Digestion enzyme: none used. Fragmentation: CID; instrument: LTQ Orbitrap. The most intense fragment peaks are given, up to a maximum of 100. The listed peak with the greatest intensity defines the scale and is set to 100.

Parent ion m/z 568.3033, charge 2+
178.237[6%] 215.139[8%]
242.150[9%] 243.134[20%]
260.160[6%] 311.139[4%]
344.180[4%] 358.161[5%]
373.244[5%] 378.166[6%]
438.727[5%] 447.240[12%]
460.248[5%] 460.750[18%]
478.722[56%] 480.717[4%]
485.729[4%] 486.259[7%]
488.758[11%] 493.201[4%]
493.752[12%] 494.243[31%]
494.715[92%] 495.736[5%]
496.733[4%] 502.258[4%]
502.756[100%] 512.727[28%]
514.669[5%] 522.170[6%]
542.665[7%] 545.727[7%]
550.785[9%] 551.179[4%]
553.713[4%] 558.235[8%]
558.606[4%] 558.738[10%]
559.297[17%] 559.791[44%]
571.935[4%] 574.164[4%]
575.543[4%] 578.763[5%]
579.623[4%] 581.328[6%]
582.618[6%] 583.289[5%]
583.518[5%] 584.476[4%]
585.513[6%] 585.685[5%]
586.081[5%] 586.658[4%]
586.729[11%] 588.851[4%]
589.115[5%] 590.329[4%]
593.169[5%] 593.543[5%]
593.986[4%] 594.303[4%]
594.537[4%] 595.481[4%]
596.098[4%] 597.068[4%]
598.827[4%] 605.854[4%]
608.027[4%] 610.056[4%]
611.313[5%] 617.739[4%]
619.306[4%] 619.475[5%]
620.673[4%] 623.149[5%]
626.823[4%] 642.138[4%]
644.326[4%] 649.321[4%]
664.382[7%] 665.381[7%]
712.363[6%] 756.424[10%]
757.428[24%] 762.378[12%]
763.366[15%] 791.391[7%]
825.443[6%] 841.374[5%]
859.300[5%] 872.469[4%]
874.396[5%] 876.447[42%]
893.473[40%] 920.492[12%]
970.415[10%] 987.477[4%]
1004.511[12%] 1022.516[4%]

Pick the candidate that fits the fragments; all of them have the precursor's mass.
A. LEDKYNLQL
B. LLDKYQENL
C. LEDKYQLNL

Select A (LEDKYNLQL). Number of matched b and y ions: 14 for A, 3 for B and 9 for C.

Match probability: 99%
Ions assigned: 502.756: b8^2, 559.791: prec-NH3^2, 876.447: b7, 893.473: y7, 494.243: b8-NH3^2, 243.134: b2, 559.297: prec-H2O^2, 763.366: b6, 493.752: b8-H2O^2, 447.240: y7^2, 1004.511: b8, 242.150: y2-H2O, 215.139: a2, 486.259: b4, 260.160: y2, 438.727: b7^2, 358.161: b3, 373.244: y3, 649.321: b5, 987.477: b8-NH3, 1022.516: y8